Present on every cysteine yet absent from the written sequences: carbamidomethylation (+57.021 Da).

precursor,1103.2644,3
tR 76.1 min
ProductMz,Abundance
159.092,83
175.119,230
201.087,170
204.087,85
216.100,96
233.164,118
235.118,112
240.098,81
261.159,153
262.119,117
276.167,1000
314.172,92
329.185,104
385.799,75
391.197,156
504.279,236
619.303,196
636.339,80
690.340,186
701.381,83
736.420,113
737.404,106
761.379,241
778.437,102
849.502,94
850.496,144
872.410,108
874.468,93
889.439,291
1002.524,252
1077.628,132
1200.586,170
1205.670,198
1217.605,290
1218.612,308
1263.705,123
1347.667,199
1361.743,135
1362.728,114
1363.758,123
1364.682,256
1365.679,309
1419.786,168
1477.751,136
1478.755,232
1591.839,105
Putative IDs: {"LFQPHLINIEGVGVAELLFNTIQAADIDTR": "99%"}
Theoretical neutral mass: 3306.7612 Da
Bonds covered: 17 of 29
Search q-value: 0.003
Precursor neutral mass: 3306.771 Da
Residues whose order the peaks leave open: L1-F2, Q3-L6, N8-E10, G11-V12, G13-L17, N20-T21
Matched peaks:
ion	m/z
y2	276.167
y12 isotope	1365.679
y11 isotope	1218.612
y8	889.439
y11	1217.605
y12	1364.682
y9	1002.524
y7	761.379
y4	504.279
y13 isotope	1478.755
y1	175.119
y12-NH3	1347.667
b10	1205.670
y5	619.303
y6	690.340
y11-NH3	1200.586
int AE	201.087
y3	391.197
b2	261.159
y13	1477.751
b12	1361.743
a2	233.164
int FN	262.119
b6	736.420
int PH	235.118
y8-NH3	872.410
int NTI	329.185
int NT	216.100
b7	849.502
int AEL	314.172
b13-NH3++	701.381

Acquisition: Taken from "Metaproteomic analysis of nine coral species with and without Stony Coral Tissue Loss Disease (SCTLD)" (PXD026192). Sample details: organism: Meandrina meandrites; material: coral nubbin (tissue with skeleton). Enzyme: trypsin. Instrument = Orbitrap Fusion Lumos.